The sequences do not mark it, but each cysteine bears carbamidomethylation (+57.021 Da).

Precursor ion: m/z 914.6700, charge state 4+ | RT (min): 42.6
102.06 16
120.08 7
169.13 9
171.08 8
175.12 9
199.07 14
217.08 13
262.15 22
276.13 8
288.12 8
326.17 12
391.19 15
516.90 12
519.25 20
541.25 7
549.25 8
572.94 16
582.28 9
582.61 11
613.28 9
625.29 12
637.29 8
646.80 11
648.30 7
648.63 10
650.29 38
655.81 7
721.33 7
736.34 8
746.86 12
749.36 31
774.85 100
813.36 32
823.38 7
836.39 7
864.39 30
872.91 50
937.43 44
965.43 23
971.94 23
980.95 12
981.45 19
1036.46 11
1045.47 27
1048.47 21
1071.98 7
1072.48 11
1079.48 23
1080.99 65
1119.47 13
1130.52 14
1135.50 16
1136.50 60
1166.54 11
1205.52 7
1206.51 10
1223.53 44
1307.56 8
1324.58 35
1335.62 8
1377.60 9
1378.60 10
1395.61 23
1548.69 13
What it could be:
- FQQHSANPPHEFQPVESEAVATSGNTDVMQESR isolated at M+1 | strong
Modified residues: none | Theoretical neutral mass: 3653.6441 Da | Source protein: Microtubule-actin cross-linking factor 1, isoforms 6/7 (MACF1, O94854) | Location: 221-253 | Protein's organism: Homo sapiens | Neutral mass: 3654.651 Da (M+1 peak)
Fragment assignments: y1 = 175.12, y2 = 262.15, y3 = 391.19, y4 = 519.25, y5 = 650.29, y6 = 749.36, y7 = 864.39, y8 = 965.43, y9 = 1079.48, y10 = 1136.50, y11 = 1223.53, y12 = 1324.58, y13 = 1395.61, b2 = 276.13, b4 = 541.25, b7 = 813.36, b11^2+ = 637.29, b13 = 1548.69, b13^2+ = 774.85, b13^3+ = 516.90, b14^2+ = 823.38, b14^3+ = 549.25, b15^2+ = 872.91, b15^3+ = 582.28, b16^2+ = 937.43, b16^3+ = 625.29, b17^2+ = 980.95, b18^2+ = 1045.47, b19^2+ = 1080.99, b20^2+ = 1130.52, y10-NH3 = 1119.47, y11-H2O = 1205.52, y11-NH3 = 1206.51, y12-NH3 = 1307.56, y13-H2O = 1377.60, b17-H2O^2+ = 971.94, b18-H2O^2+ = 1036.46, b19-H2O^2+ = 1071.98, b19-NH3^2+ = 1072.48, internal-ES-H2O = 199.07, internal-ES = 217.08, internal-SEA = 288.12, internal-PVE = 326.17, internal-PVESEA = 613.28, internal-PPHEFQ = 736.34, immonium E = 102.06, immonium F = 120.08, b15^3+ iso1 = 582.61, b17^2+ iso1 = 981.45, y13-H2O iso1 = 1378.60

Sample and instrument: The sample material stems from Homo sapiens. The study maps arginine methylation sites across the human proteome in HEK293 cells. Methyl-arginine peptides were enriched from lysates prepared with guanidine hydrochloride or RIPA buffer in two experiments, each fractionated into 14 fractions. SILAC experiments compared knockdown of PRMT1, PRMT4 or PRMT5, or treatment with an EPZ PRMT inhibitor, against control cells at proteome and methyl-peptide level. Recorded for this sample: strain: HEK293; material: cells; extract: total proteome; method: SILAC labelling; fraction: 01. Digestion: trypsin. Ion dissociation was performed by HCD.